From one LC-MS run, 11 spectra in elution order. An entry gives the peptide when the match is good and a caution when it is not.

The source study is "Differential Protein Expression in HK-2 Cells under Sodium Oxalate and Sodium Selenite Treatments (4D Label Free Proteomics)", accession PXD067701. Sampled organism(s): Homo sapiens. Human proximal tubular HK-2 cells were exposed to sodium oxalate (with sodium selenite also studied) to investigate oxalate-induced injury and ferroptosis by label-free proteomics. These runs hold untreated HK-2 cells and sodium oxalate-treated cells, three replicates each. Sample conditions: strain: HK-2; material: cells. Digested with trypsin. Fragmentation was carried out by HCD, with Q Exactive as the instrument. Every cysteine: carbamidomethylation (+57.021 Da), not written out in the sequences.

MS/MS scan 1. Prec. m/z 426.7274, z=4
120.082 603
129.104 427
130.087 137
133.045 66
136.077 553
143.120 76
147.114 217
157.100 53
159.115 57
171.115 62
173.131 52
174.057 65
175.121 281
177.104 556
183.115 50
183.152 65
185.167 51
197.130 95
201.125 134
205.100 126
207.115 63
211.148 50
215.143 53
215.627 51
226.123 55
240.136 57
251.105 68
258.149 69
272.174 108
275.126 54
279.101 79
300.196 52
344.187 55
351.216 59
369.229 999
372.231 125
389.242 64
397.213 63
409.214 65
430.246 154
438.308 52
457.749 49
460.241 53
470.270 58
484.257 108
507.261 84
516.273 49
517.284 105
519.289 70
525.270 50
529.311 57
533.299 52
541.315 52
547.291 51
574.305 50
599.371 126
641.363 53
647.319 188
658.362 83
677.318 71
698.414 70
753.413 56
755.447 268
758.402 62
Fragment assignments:
y1+ +R: 175.121
y4+ +PAS: 430.246
y4++: 215.627
y5+ +S: 517.284
y6+ +C: 677.318
b2+ +HH: 275.126
b6++: 344.187
b7+ +A: 758.402
b9++ +VG: 457.749
y4-NH3++: 207.115
Imm-C(cam): 133.045
Interpretation: HHPTTLAVGICSPASR
Assignment confidence: 90%
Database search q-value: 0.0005
Taxon: Homo sapiens

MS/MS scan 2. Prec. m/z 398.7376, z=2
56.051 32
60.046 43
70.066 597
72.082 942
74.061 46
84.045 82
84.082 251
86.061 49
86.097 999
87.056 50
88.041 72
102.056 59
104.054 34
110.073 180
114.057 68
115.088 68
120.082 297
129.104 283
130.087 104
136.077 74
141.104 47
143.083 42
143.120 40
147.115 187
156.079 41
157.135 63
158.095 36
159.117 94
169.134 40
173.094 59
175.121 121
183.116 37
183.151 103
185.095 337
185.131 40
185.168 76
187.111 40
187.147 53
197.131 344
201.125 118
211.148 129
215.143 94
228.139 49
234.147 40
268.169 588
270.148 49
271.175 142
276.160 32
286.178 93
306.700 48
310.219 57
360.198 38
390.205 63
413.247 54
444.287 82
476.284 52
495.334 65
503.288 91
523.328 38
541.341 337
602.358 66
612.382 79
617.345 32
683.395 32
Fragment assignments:
y1+ +K: 147.115
y2+ +S: 234.147
y4+ +PL: 444.287
y5+ +P: 541.341
y5++: 271.175
y6+ +A: 612.382
b1+ +[Acetyl]-A: 114.057
b2+ +A: 185.095
y1-H2O+: 129.104
y1-NH3+: 130.087
y5-H2O+: 523.328
a1+: 86.061
a3+: 228.139
Imm-S: 60.046
Imm-P: 70.066
Imm-K-NH3: 84.082
Imm-L/I: 86.097
Interpretation: [Acetyl]-AAAPPLSK
Assignment confidence: 99%
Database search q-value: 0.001
Taxon: Homo sapiens

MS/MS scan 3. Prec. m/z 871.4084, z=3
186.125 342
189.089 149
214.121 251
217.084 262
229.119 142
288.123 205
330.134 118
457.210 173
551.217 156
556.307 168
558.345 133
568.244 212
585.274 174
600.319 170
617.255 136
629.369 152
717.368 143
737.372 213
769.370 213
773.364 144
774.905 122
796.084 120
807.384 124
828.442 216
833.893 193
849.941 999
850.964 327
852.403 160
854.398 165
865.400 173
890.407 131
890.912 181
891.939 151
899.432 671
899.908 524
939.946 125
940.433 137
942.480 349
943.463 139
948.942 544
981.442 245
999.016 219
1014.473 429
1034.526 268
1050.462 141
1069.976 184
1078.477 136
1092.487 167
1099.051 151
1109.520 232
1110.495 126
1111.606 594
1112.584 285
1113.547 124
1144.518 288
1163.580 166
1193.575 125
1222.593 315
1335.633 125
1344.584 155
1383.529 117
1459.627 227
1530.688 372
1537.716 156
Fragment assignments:
y5+: 600.319
y6+ +H: 737.372
y7+ +D: 852.403
y8+ +E: 981.442
y9+ +Q: 1109.520
y10+ +L: 1222.593
y13+ +SDI: 1537.716
y13++: 769.370
y14++ +E: 833.893
y16++ +VM: 948.942
y17++ +M: 1014.473
y18++ +Q: 1078.477
b2+ +LD: 229.119
b4+ +NN: 457.210
b5+ +Q: 585.274
y9-NH3+: 1092.487
y15-H2O++: 890.407
y15-NH3++: 890.912
y16-H2O++: 939.946
y16-NH3++: 940.433
y18-NH3++: 1069.976
b5-NH3+: 568.244
precursor-H2O+++: 865.400
Interpretation: LDNNQMVMESDILQEDHHTSQK
Assignment confidence: 99%
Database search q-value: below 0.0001
Taxon: Homo sapiens

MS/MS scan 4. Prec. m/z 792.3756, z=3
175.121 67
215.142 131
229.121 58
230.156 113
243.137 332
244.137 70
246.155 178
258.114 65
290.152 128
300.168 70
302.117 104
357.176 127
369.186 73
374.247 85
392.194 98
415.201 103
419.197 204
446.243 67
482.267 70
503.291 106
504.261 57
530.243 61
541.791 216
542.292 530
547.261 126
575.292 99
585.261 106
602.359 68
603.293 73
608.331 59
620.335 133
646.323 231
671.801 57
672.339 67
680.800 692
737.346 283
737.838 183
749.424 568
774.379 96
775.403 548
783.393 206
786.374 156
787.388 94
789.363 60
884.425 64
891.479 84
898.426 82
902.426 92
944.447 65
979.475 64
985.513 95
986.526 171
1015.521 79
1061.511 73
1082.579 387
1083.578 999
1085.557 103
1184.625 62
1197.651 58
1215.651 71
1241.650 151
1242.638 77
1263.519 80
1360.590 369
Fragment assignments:
y1+ +R: 175.121
y2+ +A: 246.155
y4+ +AE: 446.243
y5+ +E: 575.292
y6+ +A: 646.323
y7+ +H: 783.393
y7++: 392.194
y8+ +D: 898.426
y11+ +SDY: 1263.519
y12+ +P: 1360.590
y12++: 680.800
y13++ +L: 737.346
y16++ +DWI: 944.447
b6+: 789.363
b7+ +I: 902.426
b8+ +L: 1015.521
y12-H2O++: 671.801
b5-H2O+: 585.261
b7-H2O+: 884.425
precursor-H2O+++: 786.374
int(DWI): 415.201
Interpretation: EETKDWILPSDYDHAEAEAR
Assignment confidence: 90%
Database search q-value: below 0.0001
Taxon: Homo sapiens

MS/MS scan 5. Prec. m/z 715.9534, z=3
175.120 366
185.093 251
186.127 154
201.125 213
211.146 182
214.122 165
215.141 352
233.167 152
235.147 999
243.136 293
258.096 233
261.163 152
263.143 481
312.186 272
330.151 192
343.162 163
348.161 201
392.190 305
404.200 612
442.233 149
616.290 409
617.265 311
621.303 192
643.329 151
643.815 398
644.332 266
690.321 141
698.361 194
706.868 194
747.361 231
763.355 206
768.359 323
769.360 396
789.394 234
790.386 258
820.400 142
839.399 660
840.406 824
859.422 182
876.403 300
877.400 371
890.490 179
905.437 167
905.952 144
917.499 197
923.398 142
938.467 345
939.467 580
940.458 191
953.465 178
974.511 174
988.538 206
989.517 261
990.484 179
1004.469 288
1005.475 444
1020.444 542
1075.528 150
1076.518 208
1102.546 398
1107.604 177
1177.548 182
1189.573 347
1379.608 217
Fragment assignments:
y3+ +PCK: 404.200
y6+ +FPD: 763.355
y8+ +PC: 1020.444
y10++ +VN: 617.265
Interpretation: GCSEGDFCVNPCFPDPCK
Assignment confidence: 60%

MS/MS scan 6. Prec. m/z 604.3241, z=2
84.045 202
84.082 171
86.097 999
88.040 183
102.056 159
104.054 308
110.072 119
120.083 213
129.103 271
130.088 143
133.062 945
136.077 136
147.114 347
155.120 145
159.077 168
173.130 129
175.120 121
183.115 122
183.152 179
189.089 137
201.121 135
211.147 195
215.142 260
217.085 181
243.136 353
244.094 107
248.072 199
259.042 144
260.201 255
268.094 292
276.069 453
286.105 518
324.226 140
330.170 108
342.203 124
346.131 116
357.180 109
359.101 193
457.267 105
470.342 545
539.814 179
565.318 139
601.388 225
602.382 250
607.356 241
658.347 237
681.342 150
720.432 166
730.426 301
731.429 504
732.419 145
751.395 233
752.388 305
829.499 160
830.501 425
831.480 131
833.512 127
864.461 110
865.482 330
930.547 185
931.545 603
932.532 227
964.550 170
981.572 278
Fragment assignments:
y1+ +K: 147.114
b2+ +TD: 217.085
b3+ +E: 346.131
y1-H2O+: 129.103
y1-NH3+: 130.088
y4-NH3+: 457.267
a2+: 189.089
Imm-E-H2O: 84.045
Imm-K-NH3: 84.082
Imm-L/I: 86.097
Imm-D: 88.040
Imm-E: 102.056
Imm-F: 120.083
Interpretation: TDEFLQLDVK
Assignment confidence: 90%
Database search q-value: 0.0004
Taxon: Homo sapiens

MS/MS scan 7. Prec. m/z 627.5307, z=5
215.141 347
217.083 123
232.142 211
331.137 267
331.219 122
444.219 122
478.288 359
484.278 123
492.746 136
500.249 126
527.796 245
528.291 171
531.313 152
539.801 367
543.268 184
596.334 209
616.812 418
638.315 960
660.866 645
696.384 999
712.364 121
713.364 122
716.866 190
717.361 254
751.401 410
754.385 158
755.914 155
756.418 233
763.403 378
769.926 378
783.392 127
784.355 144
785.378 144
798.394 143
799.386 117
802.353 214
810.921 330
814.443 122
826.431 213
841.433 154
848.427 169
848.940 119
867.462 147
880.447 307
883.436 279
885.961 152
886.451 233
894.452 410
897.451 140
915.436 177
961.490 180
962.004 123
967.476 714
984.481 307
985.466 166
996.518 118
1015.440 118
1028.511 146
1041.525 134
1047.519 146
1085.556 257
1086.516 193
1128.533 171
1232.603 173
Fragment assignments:
y6+: 754.385
y7+ +E: 883.436
y8+ +T: 984.481
y8++: 492.746
y9++ +T: 543.268
y10+ +F: 1232.603
y10++: 616.812
y12++ +SI: 716.866
y13++ +Y: 798.394
y17++: 1028.511
b9++: 539.801
b10++ +L: 596.334
b11++ +E: 660.866
b12++ +A: 696.384
b13++ +F: 769.926
b25+++: 996.518
b15-H2O++: 885.961
b15-NH3++: 886.451
y12++ isotope: 717.361
Interpretation: RPVPISYHQLEAFYSIFTTEQQDHVK
Assignment confidence: 90%
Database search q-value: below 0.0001
Taxon: Homo sapiens

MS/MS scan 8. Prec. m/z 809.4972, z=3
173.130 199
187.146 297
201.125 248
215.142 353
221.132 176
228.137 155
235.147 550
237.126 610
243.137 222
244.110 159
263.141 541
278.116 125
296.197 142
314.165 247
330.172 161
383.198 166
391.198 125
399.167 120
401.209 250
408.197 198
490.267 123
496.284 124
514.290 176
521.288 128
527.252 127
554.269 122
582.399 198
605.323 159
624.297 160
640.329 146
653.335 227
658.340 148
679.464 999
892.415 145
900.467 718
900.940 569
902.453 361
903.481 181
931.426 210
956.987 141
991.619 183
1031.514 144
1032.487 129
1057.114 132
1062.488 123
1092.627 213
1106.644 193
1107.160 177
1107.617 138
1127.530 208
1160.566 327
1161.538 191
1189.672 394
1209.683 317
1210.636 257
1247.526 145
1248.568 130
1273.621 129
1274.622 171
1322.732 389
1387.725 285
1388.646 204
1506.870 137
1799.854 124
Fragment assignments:
y5+: 582.399
y9+: 991.619
y19++: 1057.114
y20++ +V: 1106.644
b2+ +TL: 215.142
b11++: 605.323
b12+ +I: 1322.732
b14+ +IA: 1506.870
b3-H2O+: 296.197
a2+: 187.146
Interpretation: TLVAVERPLDDIIAQLPPPIKK
Assignment confidence: 90%
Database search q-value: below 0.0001
Taxon: Homo sapiens

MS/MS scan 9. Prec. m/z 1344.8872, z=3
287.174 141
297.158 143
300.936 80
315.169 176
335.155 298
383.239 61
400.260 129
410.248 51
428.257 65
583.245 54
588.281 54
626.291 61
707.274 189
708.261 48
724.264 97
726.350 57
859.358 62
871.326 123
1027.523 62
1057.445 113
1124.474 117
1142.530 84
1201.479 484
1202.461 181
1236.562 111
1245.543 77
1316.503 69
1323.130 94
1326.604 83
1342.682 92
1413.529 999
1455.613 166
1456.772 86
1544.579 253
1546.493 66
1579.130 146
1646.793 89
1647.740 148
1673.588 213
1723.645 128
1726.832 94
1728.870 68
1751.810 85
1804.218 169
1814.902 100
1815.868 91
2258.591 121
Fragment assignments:
y2+ +CR: 335.155
y5+ +CND: 724.264
y6+ +F: 871.326
y9+ +GSW: 1201.479
y10+ +D: 1316.503
y11+ +P: 1413.529
y11++: 707.274
y12+ +M: 1544.579
y13+ +E: 1673.588
b4+: 315.169
b5+ +L: 428.257
b6+ +C: 588.281
b4-H2O+: 297.158
b5-H2O+: 410.248
b8-H2O+: 859.358
a4+: 287.174
a5+: 400.260
Interpretation: GGSLLCCESCPAAFHPDCLNIEMPDGSWFCNDCR
Assignment confidence: 90%
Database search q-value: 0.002
Taxon: Homo sapiens

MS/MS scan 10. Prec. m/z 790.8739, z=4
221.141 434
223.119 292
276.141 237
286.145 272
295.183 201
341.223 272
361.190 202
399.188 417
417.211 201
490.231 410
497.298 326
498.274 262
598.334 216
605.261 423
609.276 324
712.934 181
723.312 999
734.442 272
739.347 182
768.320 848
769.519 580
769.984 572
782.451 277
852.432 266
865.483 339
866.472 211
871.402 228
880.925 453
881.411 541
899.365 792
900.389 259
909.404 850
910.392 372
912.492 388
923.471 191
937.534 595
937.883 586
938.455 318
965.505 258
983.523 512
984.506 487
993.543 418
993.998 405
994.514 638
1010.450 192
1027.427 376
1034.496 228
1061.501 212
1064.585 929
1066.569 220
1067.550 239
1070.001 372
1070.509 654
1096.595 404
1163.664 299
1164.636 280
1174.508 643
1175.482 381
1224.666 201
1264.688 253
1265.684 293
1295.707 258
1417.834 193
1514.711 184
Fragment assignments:
y3+ +GER: 361.190
y4+ +E: 490.231
y5+ +D: 605.261
y6+ +Y: 768.320
y7+ +M: 899.365
y8+ +Q: 1027.427
y9+ +F: 1174.508
y12+ +NLI: 1514.711
y18++: 1070.001
b5+: 609.276
b6+ +N: 723.312
b7+ +W: 909.404
b17++: 993.998
y18++ isotope: 1070.509
Interpretation: HQDEVNWIAGDIMHNLIFQMYDEGER
Assignment confidence: 90%
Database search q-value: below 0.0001
Taxon: Homo sapiens

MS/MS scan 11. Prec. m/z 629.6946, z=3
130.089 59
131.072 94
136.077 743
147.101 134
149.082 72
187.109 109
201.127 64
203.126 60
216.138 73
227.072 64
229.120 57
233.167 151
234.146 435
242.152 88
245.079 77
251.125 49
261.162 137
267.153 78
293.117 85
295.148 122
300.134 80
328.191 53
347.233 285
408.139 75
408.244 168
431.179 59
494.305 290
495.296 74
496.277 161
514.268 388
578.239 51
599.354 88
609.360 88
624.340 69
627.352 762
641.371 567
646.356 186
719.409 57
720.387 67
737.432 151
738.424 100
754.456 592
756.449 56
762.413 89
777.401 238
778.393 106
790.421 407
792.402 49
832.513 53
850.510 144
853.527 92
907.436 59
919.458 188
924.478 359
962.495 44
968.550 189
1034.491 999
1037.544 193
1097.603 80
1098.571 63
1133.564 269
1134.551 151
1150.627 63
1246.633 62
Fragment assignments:
y2+ +SK: 234.146
y3+ +I: 347.233
y6+ +NNA: 646.356
y7+ +M: 777.401
y8+ +F: 924.478
y9+ +L: 1037.544
y10+ +I: 1150.627
b2+ +LD: 229.120
b5+ +GPI: 496.277
b6+ +L: 609.360
b7+ +Q: 737.432
b8+ +I: 850.510
y1-NH3+: 130.089
y2-H2O+: 216.138
y8-NH3+: 907.436
b7-H2O+: 719.409
b7-NH3+: 720.387
b8-H2O+: 832.513
a2+: 201.127
int(NNA): 300.134
Interpretation: LDGPILQILFMNNAISK
Assignment confidence: 99%
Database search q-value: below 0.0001
Taxon: Homo sapiens
Likely also present: DRLEIYEDVLFFLSK [z=3] - b4+ 514.268, b5+ 627.352, y5+ 641.371, y6+ 754.456, y7+ 853.527, b7+ 919.458, y8+ 968.550, b8+ 1034.491, b10+ 1246.633